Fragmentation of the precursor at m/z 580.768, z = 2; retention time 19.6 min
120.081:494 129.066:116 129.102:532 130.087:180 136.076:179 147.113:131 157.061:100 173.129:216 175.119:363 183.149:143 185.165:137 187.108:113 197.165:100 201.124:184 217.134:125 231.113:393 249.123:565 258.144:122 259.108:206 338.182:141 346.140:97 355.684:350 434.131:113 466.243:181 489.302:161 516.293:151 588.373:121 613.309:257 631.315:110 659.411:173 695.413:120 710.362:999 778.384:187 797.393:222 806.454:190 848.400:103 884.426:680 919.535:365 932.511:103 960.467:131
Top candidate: EFSSPFQYR - 0.90
Modified residues: none; Calculated mass: 1159.5298 Da; Cleavages seen: 7 of 8; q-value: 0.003; Protein: Interferon induced protein with tetratricpeptide repeats 1B like 1 (Ifit1bl1, E9PXF7); Stretches of unproven order: E1-F2
Annotated peaks:
120.081 494 F immonium
129.066 116 n/a
129.102 532 n/a
130.087 180 n/a
136.076 179 Y immonium
147.113 131 n/a
157.061 100 n/a
173.129 216 n/a
175.119 363 y1
183.149 143 n/a
185.165 137 n/a
187.108 113 n/a
197.165 100 n/a
201.124 184 n/a
217.134 125 n/a
231.113 393 n/a
249.123 565 a2
258.144 122 n/a
259.108 206 b2-H2O
338.182 141 y2
346.140 97 b3-H2O
355.684 350 y5(2+)
434.131 113 n/a
466.243 181 y3
489.302 161 n/a
516.293 151 n/a
588.373 121 n/a
613.309 257 y4
631.315 110 n/a
659.411 173 n/a
695.413 120 n/a
710.362 999 y5
778.384 187 n/a
797.393 222 y6
806.454 190 n/a
848.400 103 n/a
884.426 680 y7
919.535 365 n/a
932.511 103 n/a
960.467 131 n/a

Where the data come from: Biological source: Mus musculus. Sample details: material: bone marrow-derived macrophages; genotype: Asc knockout; treatment: LPS plus ATP; dose: LPS 500 ng/mL, ATP 5 mM; extract: anti-ASC immunoprecipitation. Digestion was done with trypsin. The measurements used Q Exactive HF as the mass spectrometer and HCD for fragmentation.